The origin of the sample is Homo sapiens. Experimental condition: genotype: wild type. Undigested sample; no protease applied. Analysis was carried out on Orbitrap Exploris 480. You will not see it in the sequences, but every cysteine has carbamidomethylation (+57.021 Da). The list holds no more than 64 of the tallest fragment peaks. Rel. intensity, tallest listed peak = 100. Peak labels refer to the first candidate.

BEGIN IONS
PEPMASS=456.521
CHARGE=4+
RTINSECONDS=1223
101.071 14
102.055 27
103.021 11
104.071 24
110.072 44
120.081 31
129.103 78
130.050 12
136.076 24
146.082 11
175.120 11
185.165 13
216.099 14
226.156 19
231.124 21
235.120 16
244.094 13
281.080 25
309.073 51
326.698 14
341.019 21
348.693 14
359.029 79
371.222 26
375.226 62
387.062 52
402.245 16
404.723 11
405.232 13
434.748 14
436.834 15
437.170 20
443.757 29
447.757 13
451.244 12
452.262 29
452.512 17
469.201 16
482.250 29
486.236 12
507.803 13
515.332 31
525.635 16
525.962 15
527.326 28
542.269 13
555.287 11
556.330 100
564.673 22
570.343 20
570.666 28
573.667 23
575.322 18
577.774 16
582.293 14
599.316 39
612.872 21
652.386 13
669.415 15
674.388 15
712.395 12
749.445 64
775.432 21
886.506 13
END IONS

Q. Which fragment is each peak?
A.
m/z 402.25: y3
m/z 515.33: y4
m/z 652.39: y5
m/z 326.70: y5 2+
m/z 749.45: y6
m/z 375.23: y6 2+
m/z 886.51: y7
m/z 443.76: y7 2+
m/z 507.80: y8 2+
m/z 556.33: y9 2+
m/z 371.22: y9 3+
m/z 612.87: y10 2+
m/z 669.42: y11 2+
m/z 527.33: y13 3+
m/z 570.34: y14 3+
m/z 244.09: b2
m/z 486.24: b4
m/z 599.32: b5
m/z 712.40: b6
m/z 405.23: b7 2+
m/z 130.05: y1-NH3
m/z 469.20: b4-NH3
m/z 582.29: b5-NH3
m/z 216.10: a2
m/z 452.26: prec-NH3 4+
m/z 226.16: internal PK
m/z 235.12: internal HP
m/z 101.07: immonium Q
m/z 102.06: immonium E
m/z 110.07: immonium H
m/z 452.51: prec-NH3 4+ isotope

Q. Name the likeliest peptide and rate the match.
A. NENKLLPKHPHLVRQ - 99%

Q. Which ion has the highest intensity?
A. The signal at m/z 556.330 corresponds to y9 2+, namely the last 9 residues (PKHPHLVRQ), charge 2+.

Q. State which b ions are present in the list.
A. b2, b4, b5, b6 and b7.

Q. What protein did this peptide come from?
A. Desmoglein-2 (DSG2, Q14126), residues 33 to 47.